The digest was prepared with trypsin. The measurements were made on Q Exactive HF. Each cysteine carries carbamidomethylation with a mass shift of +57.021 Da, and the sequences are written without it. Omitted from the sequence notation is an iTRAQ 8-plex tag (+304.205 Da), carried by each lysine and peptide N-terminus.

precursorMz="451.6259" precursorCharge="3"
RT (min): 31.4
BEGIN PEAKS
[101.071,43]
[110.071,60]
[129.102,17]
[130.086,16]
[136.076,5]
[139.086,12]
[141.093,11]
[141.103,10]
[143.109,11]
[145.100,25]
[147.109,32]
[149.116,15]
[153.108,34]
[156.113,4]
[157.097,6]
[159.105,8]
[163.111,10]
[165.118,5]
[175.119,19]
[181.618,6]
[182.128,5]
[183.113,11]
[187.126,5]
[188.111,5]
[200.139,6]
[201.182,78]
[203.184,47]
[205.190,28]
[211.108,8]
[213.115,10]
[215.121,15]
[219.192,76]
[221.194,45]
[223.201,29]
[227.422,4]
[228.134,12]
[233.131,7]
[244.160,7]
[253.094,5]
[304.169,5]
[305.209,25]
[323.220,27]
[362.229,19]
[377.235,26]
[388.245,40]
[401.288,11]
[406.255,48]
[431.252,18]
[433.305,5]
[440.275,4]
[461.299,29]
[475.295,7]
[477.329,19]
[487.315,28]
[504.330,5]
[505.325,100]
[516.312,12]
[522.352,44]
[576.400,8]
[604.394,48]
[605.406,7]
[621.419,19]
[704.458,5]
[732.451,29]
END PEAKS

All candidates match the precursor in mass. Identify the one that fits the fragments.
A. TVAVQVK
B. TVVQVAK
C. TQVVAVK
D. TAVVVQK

Candidate B, TVVQVAK. The b and y ion matches total 2 for A, 6 for B, 3 for C and 1 for D.

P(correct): 98%
Identified fragments: 522.352 [y2] | 621.419 [y3] | 406.255 [b1] | 505.325 [b2] | 604.394 [b3] | 732.451 [b4] | 433.305 [y1-H2O] | 487.315 [b2-H2O] | 477.329 [a2] | 576.400 [a3] | 704.458 [a4] | 101.071 [immonium Q] | 305.209 [cleaved tag]